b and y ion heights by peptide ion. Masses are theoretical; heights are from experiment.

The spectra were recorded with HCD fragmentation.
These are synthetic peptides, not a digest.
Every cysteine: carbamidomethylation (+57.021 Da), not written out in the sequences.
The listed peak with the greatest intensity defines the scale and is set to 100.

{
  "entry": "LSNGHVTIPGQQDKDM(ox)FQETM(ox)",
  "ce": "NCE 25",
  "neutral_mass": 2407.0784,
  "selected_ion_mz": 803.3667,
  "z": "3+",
  "moz": [166.053,267.101,396.144,509.247,524.202,552.793,608.315,671.271,709.363,822.447,869.415,942.949,1006.978,1071.500,1104.580,1122.024,1304.513],
  "RelativeIntensity": [100,100,16,8,10,6,17,6,14,86,20,18,35,58,12,25,6],
  "ion": ["y1","y2","y3","b5","y4","b11++","b6","y5","b7","b8","b16++","b17++","b18++","b19++","b11","b20++","y10"]
}

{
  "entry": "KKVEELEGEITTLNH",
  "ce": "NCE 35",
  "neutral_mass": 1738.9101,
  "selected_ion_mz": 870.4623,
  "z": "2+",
  "moz": [156.077,257.197,270.120,356.266,383.204,484.251,485.308,521.774,578.316,585.299,614.351,628.840,679.364,698.383,727.435,735.906,806.415,827.426,856.477,884.447,913.499,1013.490,1042.542,1126.574,1155.626,1255.616,1256.673,1357.721,1384.659,1483.728],
  "RelativeIntensity": [100,22,62,18,19,22,7,3,3,20,11,1,3,8,13,1,4,2,11,9,4,9,17,6,11,3,5,3,3,2],
  "ion": ["y1","b2","y2","b3","y3","y4","b4","b9++","b10++","y5","b5","b11++","b12++","y6","b6","b13++","y14++","y7","b7","y8","b8","y9","b9","y10","b10","y11","b11","b12","y12","y13"]
}

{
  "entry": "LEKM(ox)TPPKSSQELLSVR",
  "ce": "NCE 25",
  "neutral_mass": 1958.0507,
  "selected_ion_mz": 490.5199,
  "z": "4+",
  "moz": [175.119,237.655,243.134,274.187,294.197,310.160,358.686,361.219,415.217,458.231,474.303,495.925,518.264,558.292,572.982,587.388,619.312,622.321,670.880,686.842,716.430,743.385],
  "RelativeIntensity": [4,8,4,6,4,2,1,64,4,13,100,2,1,3,1,21,10,25,2,91,6,22],
  "ion": ["y1","y4++","b2","y2","y5++","b5++","b6++","y3","b11+++","b12+++","y4","b13+++","b4","b10++","y15+++","y5","b5","b11++","y12++","b12++","y6","b13++"]
}

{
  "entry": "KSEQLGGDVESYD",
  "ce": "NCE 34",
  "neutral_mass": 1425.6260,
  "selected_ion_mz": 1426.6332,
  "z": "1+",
  "moz": [216.134,297.108,345.177,473.235,586.320,643.341,700.362,815.389,914.458,954.405,1043.500,1082.464,1130.532,1293.596],
  "RelativeIntensity": [6,4,5,17,50,18,15,100,45,9,41,5,11,11],
  "ion": ["b2","y2","b3","b4","b5","b6","b7","b8","b9","y9","b10","y10","b11","b12"]
}